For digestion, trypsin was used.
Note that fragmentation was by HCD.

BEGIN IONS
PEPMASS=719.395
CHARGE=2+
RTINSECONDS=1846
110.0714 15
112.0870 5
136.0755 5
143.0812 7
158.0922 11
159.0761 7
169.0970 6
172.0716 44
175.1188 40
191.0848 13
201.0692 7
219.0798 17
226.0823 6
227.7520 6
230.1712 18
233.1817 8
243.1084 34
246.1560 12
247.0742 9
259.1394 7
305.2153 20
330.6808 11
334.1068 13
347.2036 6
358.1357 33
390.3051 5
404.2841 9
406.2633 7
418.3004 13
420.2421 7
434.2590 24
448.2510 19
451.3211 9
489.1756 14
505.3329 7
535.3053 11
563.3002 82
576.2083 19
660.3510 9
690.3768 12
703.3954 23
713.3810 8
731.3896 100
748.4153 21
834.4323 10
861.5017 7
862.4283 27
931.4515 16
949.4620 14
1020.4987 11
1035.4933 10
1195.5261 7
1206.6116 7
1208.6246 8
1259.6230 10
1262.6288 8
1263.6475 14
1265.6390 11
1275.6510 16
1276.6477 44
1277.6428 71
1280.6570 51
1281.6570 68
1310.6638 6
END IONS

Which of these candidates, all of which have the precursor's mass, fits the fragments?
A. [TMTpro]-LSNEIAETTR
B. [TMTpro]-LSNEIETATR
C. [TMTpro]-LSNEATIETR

B fits best.

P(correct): 99%
What each peak is: b4-NH3+ = 731.3896, y1+ = 175.1188, b4+ = 748.4153, intact tag = 305.2153, y4+ = 448.2510, b1+ = 418.3004, y6+ = 690.3768, y1-NH3+ = 158.0922, y9+ = 1020.4987, b5+ = 861.5017, y2-NH3+ = 259.1394, b2+ = 505.3329, y3+ = 347.2036, imm R-NH3 = 112.0870, a1+ = 390.3051